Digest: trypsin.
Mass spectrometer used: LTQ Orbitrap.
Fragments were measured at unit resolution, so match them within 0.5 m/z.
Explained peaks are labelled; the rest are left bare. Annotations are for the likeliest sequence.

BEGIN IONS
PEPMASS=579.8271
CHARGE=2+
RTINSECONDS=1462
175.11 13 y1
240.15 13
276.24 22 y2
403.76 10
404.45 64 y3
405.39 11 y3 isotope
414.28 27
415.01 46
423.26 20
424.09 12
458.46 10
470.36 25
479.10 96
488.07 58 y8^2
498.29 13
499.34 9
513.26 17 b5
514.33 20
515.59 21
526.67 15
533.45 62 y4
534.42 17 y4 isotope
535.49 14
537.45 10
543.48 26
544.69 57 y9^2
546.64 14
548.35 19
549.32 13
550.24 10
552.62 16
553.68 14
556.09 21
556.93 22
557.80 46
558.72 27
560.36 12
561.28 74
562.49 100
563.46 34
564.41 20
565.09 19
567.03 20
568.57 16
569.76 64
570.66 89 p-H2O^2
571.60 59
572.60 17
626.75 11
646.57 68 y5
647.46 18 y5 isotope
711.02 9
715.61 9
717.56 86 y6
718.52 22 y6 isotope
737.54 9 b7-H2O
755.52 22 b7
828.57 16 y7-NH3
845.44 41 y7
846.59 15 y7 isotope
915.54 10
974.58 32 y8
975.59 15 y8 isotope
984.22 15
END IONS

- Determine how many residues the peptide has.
  Its length is 10 residues.

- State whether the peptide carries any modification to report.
  The answer is no.

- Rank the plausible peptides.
  1. ALEQALEKTR	0.99

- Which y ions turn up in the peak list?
  y1, y2, y3, y4, y5, y6, y7, y8 and y9.

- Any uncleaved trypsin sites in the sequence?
  1, after K8.

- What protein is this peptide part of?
  Aminopeptidase N (Anpep, P97449), residues 935 to 944.

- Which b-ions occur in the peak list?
  b5 and b7.